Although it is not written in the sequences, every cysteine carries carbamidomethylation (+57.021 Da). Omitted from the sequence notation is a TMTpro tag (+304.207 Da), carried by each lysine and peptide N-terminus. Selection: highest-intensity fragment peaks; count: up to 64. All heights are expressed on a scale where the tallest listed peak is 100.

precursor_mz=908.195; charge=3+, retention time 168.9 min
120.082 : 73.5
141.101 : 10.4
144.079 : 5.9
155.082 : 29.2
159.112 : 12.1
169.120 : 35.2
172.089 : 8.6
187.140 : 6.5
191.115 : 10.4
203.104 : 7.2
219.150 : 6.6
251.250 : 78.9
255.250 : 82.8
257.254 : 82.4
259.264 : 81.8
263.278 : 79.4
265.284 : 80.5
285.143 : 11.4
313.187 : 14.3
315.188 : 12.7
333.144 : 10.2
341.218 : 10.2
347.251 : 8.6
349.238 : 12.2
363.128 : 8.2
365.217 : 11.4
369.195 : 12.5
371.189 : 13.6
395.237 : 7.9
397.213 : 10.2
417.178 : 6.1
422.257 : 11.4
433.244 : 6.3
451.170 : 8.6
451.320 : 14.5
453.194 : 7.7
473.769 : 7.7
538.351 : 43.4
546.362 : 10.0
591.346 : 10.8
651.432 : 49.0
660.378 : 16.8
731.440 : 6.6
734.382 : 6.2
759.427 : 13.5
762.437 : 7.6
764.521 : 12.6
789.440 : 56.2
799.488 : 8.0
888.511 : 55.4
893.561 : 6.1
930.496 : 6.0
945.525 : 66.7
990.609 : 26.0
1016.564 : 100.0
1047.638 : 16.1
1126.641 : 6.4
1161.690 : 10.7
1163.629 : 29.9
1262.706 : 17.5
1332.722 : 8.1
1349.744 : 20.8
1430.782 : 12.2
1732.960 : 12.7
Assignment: AVANEVGAFVSVINGPEIISK
Probability: 99%
Elemental formula: C111[13C]14H206N26[15N]4O36
Share of listed intensity explained: 44%
Cleavages seen: 16 of 20
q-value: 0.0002
Order not shown by the fragments: A1-A3, N4-E5, V12-I13
Peak identities: 1016.564 = b8 | 120.082 = imm F | 945.525 = b7 | 789.440 = b5 | 888.511 = b6 | 651.432 = y3 | 538.351 = y2 | 1163.629 = b9 | 155.082 = GP internal | 990.609 = y6 | 1349.744 = b11 | 1262.706 = b10 | 1047.638 = y7 | 451.320 = y1 | 1732.960 = b15 | 764.521 = y4 | 1430.782 = b12-18 | 1161.690 = y8 | 546.362 = b3 | 1332.722 = b11-17 | 433.244 = FVSV internal | 893.561 = y5

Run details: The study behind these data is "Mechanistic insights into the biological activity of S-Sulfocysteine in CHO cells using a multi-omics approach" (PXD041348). The sample derives from Cricetulus griseus. Conditions of this sample: run type: fraction series; strain: CHO-K1 GS; material: cells; extract: tryptic peptides, high pH reversed-phase fraction; fraction: fraction 3. The digesting enzyme was trypsin. The experiment used timsTOF Pro as its mass spectrometer.